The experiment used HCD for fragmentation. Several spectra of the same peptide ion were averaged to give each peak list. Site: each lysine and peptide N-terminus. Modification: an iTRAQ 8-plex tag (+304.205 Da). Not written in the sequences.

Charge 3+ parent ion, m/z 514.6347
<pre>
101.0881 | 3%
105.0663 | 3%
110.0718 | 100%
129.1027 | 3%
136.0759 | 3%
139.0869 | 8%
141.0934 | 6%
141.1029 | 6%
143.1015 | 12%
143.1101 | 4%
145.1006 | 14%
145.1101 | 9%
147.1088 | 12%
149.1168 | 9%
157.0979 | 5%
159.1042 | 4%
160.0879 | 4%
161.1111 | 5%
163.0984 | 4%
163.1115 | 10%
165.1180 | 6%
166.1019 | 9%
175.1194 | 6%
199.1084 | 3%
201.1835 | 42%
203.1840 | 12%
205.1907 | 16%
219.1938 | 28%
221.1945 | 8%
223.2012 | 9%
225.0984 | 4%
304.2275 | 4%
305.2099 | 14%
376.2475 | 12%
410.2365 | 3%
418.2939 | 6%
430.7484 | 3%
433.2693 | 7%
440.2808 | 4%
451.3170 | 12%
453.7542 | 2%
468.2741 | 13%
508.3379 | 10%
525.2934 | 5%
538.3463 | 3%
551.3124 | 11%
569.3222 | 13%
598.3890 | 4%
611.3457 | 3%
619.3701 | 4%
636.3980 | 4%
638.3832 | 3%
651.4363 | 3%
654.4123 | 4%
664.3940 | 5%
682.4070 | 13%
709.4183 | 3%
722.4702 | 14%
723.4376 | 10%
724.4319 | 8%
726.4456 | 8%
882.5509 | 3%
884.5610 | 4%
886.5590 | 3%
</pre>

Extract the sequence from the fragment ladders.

At charge 3+, a precursor m/z of 514.6347 gives a neutral mass of 1540.882 Da.

We read the y series from the C-terminus, starting from water plus a proton (19.018):
y1 451.3170: +432.2992 = K(+304.21)
y2 508.3379: +57.0209 = G
y3 636.3980: +128.0601 = Q
y4 723.4376: +87.0396 = S
Delta mass, final y ion to intact peptide (MH+): 818.45 = an open gap

In the b series, reading runs from the N-terminus and begins at a proton (1.007):
b1 468.2741: +467.2668 = Y with the terminal +304.21
b2 569.3222: +101.0481 = T
b3 682.4070: +113.0848 = L/I

Across the two ladders, b 682.4070 to the complement of y 723.4376: 137.05 = H

Result: YTLHSQGK, 1540.882 Da (calculated). These steps cannot tell L from I.

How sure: 0.99
Peaks accounted for: 110.07 [imm(H)] | 136.08 [imm(Y)] | 305.21 [intact tag] | 410.24 [b4++] | 430.75 [y5++] | 440.28 [a1] | 451.32 [y1] | 453.75 [b5++] | 468.27 [b1] | 508.34 [y2] | 551.31 [b2-H2O] | 569.32 [b2] | 619.37 [y3-NH3] | 636.40 [y3] | 654.41 [a3] | 664.39 [b3-H2O] | 682.41 [b3] | 723.44 [y4] | 724.43 [y4 13C]